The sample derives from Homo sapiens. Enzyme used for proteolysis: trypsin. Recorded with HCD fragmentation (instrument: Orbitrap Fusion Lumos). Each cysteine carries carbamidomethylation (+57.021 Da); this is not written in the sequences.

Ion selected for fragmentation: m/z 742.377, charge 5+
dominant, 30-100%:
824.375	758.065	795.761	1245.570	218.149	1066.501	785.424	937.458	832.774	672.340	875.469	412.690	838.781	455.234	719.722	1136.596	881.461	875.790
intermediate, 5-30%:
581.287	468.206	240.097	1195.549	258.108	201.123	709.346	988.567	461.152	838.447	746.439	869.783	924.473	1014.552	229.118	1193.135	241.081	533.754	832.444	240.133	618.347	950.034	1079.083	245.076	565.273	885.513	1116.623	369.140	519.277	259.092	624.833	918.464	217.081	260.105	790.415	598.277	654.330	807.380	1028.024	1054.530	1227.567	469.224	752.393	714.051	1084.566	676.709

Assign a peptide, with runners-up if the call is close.
MQAHIQDLEEQLDEEEGARQKLQLEKVTAEAK, confident, 99%

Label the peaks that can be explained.
ion	m/z
b7	824.375
y20³⁺	758.065
y21³⁺	795.761
y2	218.149
b9	1066.501
b8	937.458
b7²⁺	412.690
y22³⁺ isotope	838.781
y19³⁺	719.722
y20²⁺	1136.596
y23³⁺	881.461
b5	581.287
b4	468.206
int EQ-H2O	240.097
b10	1195.549
int EQ	258.108
y2-NH3	201.123
b6	709.346
y9	988.567
y22³⁺	838.447
y7	746.439
y24³⁺	924.473
y18²⁺	1014.552
int DL	229.118
y21²⁺	1193.135
int EE-H2O	241.081
b9²⁺	533.754
y6	618.347
y17²⁺	950.034
y19²⁺	1079.083
int DE	245.076
y16²⁺	885.513
y10	1116.623
y5	519.277
int EE	259.092
int DE-CO	217.081
b2	260.105
b10²⁺	598.277
y18³⁺	676.709

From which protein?
Myosin-10 (MYH10, P35580), residues 948 to 979.

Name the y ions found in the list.
y2, y5, y6, y7, y9, y10, y16, y17, y18, y19, y20, y21, y22, y23 and y24.

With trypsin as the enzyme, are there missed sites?
3 found, after R19, K21 and K26.

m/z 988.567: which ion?
The peak at m/z 988.567 is y9: the last 9 residues (LEKVTAEAK), charge 1+.